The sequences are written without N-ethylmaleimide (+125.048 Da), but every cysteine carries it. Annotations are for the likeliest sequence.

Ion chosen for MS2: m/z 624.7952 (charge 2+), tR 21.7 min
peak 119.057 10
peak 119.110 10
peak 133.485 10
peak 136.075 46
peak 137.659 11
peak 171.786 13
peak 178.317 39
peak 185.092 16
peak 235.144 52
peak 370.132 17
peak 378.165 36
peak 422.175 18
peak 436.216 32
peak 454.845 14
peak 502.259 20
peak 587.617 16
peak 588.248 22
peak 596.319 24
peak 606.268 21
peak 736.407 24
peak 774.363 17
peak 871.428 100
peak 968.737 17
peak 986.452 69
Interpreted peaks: y4 = 502.26 | y7 = 774.36 | y8 = 871.43 | y8^2 = 436.22 | y9 = 986.45 | b3 = 378.17 | a2 = 235.14 | PS internal = 185.09 | imm Y = 136.08
Matches: {"YVDPSGQPTER": 0.90}
Mass error: -1.9 ppm
Bonds covered: 4 of 10
Measured neutral mass: 1247.576 Da
Order not fixed by the main ion series: Y1-V2, S5-Q7, P8-R11

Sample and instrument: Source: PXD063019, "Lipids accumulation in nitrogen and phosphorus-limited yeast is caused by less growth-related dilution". The study's record names Yarrowia lipolytica and Rhodotorula toruloides. Sample conditions: strain: IFO0880; material: cells; method: label-free data-dependent acquisition, Orbitrap Fusion Lumos. Enzyme used for proteolysis: trypsin. Fragmentation was carried out by HCD.